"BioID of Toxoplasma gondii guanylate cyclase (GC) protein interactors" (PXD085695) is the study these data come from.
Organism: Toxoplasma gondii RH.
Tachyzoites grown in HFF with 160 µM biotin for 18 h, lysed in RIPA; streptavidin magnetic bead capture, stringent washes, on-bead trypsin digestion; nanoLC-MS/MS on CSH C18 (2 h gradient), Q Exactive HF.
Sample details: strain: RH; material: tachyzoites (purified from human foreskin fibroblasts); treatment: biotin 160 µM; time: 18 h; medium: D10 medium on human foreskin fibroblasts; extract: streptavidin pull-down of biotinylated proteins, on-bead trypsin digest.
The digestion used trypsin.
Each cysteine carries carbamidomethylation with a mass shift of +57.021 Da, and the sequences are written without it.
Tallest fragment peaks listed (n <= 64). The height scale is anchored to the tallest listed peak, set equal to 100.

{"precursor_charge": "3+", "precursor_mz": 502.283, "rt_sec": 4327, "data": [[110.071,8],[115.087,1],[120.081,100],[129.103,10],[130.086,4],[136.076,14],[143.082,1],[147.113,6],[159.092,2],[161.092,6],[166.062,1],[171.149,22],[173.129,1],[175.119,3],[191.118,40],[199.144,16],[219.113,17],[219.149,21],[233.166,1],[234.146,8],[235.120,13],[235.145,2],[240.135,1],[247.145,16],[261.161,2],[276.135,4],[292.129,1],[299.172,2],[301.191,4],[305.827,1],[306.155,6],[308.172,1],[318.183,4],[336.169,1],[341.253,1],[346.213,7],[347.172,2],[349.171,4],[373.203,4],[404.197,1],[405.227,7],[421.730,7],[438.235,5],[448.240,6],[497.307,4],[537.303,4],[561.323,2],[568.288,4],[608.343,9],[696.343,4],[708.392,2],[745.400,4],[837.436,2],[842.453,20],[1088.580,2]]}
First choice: AFVVFVPHAVYQK (confidence 99%)
PTMs: none
Matched intensity: 85%
Backbone bonds with an ion: 8 of 12
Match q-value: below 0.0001
Source protein: 40S ribosomal protein S7 (BN1205_092410, B9PNL1)
Protein's organism: Toxoplasma gondii
Observed mass: 1503.827 Da
Stretches of unproven order: A1-F2, V4-V6, Y11-Q12
Assignments: imm. H (110.07), imm. F (120.08), y1-H2O (129.10), y1-NH3 (130.09), imm. Y (136.08), y1 (147.11), int(VV-CO) (171.15), a2 (191.12), int(VV) (199.14), b2 (219.11), int(FV-CO) (219.15), int(PH) (235.12), int(FV) (247.15), int(YQ) (292.13), int(PHA) (306.16), int(HAV) (308.17), b3 (318.18), int(FVV) (346.21), y6 2+ (373.20), int(VPHA) (405.23), y7 2+ (421.73), y3 (438.24), y4 (537.30), int(PHAVY) (568.29), y5 (608.34), int(PHAVYQ) (696.34), y6 (745.40), y7 (842.45)